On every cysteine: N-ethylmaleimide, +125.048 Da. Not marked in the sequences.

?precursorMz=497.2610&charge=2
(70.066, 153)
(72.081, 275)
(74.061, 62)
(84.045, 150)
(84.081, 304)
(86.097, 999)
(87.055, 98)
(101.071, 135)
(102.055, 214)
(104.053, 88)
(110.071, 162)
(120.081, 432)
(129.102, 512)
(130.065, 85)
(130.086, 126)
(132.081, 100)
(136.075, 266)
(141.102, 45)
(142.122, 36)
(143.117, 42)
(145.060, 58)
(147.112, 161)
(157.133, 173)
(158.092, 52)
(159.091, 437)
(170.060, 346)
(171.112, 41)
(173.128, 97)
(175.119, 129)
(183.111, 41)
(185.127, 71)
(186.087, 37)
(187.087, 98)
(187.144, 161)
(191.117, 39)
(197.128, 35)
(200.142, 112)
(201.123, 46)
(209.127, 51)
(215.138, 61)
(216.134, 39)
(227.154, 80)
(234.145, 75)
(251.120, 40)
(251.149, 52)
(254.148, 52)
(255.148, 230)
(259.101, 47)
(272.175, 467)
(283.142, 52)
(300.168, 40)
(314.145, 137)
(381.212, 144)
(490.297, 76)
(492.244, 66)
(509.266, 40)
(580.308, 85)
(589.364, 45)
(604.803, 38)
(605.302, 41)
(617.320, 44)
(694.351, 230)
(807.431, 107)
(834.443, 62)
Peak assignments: 84.045: immonium Q-NH3, 84.081: immonium K-NH3, 86.097: immonium L/I, 87.055: immonium N, 101.071: immonium Q, 120.081: immonium F, 129.102: y1-H2O, 130.086: y1-NH3, 147.112: y1, 159.091: immonium W, 216.134: y2-H2O, 234.145: y2, 272.175: a2, 300.168: b2, 314.145: int. NAQ, 381.212: y3, 492.244: y4-NH3, 509.266: y4, 580.308: y5, 694.351: y6, 807.431: y7
Putative IDs: {"WINAQFSK": "99%"}
Chemical formula: C47H68N12O12
Theoretical neutral mass: 992.5080 Da
Precursor error: -0.5 ppm
Protein: Dystrophin (Dmd, P11530)
Protein positions: 24-31
Species: Rattus norvegicus
Neutral mass: 992.507 Da
Residues whose order the peaks leave open: none

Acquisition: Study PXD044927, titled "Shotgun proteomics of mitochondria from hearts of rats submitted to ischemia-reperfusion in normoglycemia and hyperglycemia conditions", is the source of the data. The biological material was derived from Rattus norvegicus. Sample conditions: material: cardiac mitochondria; treatment: ex vivo ischemia-reperfusion; medium: hyperglycemic Krebs-Henseleit buffer. Cleavage enzyme: trypsin. Recorded on Q Exactive HF.